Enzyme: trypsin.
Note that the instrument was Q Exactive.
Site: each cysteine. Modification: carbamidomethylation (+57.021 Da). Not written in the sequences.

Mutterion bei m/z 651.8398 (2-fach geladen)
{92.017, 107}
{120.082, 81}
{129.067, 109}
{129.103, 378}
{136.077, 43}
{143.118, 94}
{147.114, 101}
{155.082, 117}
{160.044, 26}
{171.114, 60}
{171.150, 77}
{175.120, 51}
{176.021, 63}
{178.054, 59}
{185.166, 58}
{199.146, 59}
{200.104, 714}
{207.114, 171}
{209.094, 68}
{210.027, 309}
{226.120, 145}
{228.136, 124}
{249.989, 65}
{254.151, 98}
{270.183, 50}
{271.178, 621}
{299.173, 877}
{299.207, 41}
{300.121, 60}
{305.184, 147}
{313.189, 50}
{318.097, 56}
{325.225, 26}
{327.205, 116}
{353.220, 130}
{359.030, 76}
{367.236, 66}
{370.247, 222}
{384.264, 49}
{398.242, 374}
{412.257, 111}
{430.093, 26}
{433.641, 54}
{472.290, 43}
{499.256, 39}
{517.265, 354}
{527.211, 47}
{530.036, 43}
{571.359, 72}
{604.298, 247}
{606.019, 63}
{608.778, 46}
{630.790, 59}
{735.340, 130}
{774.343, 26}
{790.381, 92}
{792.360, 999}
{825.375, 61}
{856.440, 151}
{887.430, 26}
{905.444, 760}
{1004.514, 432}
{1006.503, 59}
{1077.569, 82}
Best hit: AGAVVIGMSPDSAK
Match confidence: 99%
Monoisotopic mass: 1301.6649 Da; Precursor error: +0.1 ppm; Matched intensity: 71%; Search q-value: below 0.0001; Residues whose order the peaks leave open: A1-G2, P10-D11, S12-A13
Fragment annotation: {"b2": 129.067, "y1-18": 129.103, "int. AV-28": 143.118, "y1": 147.114, "int. AV": 171.114, "int. VV-28": 171.150, "int. VV": 199.146, "b3": 200.104, "int. GAV": 228.136, "int. AVV": 270.183, "a4": 271.178, "b4": 299.173, "int. SPD": 300.121, "y3": 305.184, "int. GAVV": 327.205, "a5": 370.247, "b5": 398.242, "y5-18": 499.256, "y5": 517.265, "y6": 604.298, "y7": 735.340, "y8-18": 774.343, "y8": 792.360, "y9-18": 887.430, "y9": 905.444, "y10": 1004.514}